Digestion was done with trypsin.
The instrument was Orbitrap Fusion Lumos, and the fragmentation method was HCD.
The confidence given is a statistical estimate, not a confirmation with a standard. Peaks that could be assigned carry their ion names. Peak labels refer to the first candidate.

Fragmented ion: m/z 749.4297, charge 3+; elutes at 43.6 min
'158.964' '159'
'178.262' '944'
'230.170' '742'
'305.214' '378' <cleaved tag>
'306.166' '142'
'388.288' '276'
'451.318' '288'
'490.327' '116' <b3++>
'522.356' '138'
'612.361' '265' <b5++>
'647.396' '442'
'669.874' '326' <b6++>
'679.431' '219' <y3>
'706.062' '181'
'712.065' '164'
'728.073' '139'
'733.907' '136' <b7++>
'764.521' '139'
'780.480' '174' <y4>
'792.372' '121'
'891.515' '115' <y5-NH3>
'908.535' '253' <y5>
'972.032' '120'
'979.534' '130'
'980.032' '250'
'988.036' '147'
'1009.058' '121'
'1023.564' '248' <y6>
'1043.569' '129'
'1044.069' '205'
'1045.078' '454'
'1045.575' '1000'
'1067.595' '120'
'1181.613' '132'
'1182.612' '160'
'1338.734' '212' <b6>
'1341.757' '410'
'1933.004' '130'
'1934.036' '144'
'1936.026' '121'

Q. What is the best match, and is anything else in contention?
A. [TMTpro]-K[TMTpro]LEEDDQTK[TMTpro]DI
Estimated confidence: 0.99
Runners-up: none found

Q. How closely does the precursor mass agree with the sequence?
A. By calculation the m/z is 749.4281, which means an error of +2.2 ppm.

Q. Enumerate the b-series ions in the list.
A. b3, b5, b6 and b7.